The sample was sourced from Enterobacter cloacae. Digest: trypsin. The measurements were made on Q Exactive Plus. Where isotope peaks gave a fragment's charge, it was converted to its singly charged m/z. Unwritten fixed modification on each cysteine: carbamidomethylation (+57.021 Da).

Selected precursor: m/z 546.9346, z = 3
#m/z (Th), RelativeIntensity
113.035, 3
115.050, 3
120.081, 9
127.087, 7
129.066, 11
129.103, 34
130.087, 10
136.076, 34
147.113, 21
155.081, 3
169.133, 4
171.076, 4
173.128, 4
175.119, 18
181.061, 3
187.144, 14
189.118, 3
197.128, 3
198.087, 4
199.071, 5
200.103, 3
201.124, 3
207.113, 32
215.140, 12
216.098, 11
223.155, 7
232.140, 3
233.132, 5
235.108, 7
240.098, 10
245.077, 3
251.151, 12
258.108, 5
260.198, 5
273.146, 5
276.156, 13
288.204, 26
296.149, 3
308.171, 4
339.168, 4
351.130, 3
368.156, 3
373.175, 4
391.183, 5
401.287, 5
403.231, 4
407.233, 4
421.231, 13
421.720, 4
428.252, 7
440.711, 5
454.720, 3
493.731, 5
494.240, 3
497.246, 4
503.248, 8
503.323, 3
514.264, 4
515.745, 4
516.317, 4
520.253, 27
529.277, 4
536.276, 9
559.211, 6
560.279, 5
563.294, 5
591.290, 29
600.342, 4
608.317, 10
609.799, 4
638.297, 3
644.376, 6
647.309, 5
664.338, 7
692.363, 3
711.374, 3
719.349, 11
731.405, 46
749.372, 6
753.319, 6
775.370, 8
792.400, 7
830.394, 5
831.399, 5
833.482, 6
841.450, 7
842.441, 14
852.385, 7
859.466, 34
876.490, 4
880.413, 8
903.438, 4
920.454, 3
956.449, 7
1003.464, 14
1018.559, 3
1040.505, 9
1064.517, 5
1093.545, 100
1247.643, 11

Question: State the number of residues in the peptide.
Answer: It contains 14 residues.

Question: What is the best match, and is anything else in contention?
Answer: HIGPDAQQQQEM(+15.99)LK (0.99)

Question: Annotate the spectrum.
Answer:
147.113	y_1
260.198	y_2
407.233	y_3
536.276	y_4
664.338	y_5
792.400	y_6
920.454	y_7
560.279	y_9^2
251.151	b_2
308.171	b_3
520.253	b_5
591.290	b_6
296.149	b_6^2
719.349	b_7
129.103	y_1-H2O
130.087	y_1-NH3
647.309	y_5-NH3
775.370	y_6-NH3
223.155	a_2
563.294	a_6

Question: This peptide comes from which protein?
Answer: Glycine dehydrogenase (decarboxylating) (gcvP, A0A2T4XXP2), residues 18 to 31.

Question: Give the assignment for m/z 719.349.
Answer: The signal at m/z 719.349 is annotated b_7: the first 7 residues (HIGPDAQ), charge 1+.

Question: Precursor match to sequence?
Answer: Error -0.7 ppm vs. calculated m/z 546.9350.

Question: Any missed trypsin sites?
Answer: Count: 0.